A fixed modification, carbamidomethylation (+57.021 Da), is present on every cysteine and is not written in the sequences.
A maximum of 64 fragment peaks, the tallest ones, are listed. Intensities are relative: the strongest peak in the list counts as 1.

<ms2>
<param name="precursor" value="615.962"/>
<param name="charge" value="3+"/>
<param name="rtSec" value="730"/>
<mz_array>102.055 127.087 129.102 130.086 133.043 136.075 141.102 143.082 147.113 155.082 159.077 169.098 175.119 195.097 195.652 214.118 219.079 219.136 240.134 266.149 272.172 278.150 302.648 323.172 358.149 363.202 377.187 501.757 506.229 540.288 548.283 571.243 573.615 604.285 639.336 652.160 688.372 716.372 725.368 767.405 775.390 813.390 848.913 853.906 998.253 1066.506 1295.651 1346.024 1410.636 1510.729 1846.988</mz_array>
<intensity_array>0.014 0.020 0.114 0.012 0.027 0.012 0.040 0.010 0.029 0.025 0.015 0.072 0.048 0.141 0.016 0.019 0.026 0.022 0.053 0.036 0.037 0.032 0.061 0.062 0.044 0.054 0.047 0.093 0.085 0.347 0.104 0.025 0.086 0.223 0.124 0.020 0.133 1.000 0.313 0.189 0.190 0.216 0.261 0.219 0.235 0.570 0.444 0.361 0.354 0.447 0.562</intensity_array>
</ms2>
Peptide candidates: {"APPPAPGGAPPM[Oxidation]GQPM[Oxidation]GQR": "probable"}
Modified residues: oxidation on M12 and oxidation on M16; Molecular formula: C78H124N24O24S2; Matched intensity: 38%; Protein: Dynamin-related GTPase (CHLRE_02g079550v5, A0A2K3E0G2); Observed mass: 1844.864 Da; Order not shown by the fragments: A1-P2, A5-A9, P10-Q14, P15-Q18
Peaks accounted for: 141.102 -> a2 | 169.098 -> b2 | 175.119 -> y1 | 266.149 -> b3 | 302.648 -> y5++ | 363.202 -> b4 | 540.288 -> y5-CH4SO | 604.285 -> y5 | 688.372 -> a9 | 716.372 -> b9 | 725.368 -> y7-CH4SO | 1066.506 -> y10-CH4SO

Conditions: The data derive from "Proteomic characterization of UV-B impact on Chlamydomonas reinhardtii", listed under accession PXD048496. Species: Chlamydomonas reinhardtii. Conditions of this sample: material: cells, membrane-enriched pellet; treatment: control (UV-B blocked); time: 16 h; medium: High Salt Medium. Digestion enzyme: trypsin. Measurements were performed with Q Exactive HF as the instrument.